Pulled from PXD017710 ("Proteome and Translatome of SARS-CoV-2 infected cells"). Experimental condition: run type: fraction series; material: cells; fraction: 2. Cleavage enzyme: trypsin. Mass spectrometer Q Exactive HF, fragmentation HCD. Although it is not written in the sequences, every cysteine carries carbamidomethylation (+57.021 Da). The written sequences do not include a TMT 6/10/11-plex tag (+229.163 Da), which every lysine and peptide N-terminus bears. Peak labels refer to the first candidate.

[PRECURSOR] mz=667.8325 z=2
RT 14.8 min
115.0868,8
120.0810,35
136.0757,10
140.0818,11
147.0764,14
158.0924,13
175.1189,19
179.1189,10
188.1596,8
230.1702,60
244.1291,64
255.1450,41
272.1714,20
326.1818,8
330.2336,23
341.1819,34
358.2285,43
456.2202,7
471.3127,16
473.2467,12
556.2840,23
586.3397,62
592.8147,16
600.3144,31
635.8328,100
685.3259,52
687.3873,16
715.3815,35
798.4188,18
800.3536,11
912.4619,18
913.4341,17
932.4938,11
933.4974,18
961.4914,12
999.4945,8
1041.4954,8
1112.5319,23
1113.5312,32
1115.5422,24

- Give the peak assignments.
  y1 175.1189
y2 272.1714
y4 473.2467
b1 358.2285
b2 471.3127
b3 586.3397
b4 715.3815
y1-NH3 158.0924
y2-NH3 255.1450
y4-NH3 456.2202
y5-CH4SO 556.2840
y6-CH4SO 685.3259
y7-CH4SO 800.3536
y8-CH4SO 913.4341
b5-CH4SO 798.4188
b6-CH4SO 912.4619
b7-CH4SO 999.4945
a1 330.2336
a4 687.3873
precursor-CH4SO(2+) 635.8328
cleaved tag 230.1702

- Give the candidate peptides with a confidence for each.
  #1 QLDEM(ox)NSPR | 0.99

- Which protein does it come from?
  Sulfotransferase 1E1 (SULT1E1, P49888), residues 94 to 102.

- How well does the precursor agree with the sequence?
  The calculated value is m/z 667.8322, and the resulting error is +0.4 ppm.

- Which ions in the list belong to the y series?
  y1, y2 and y4.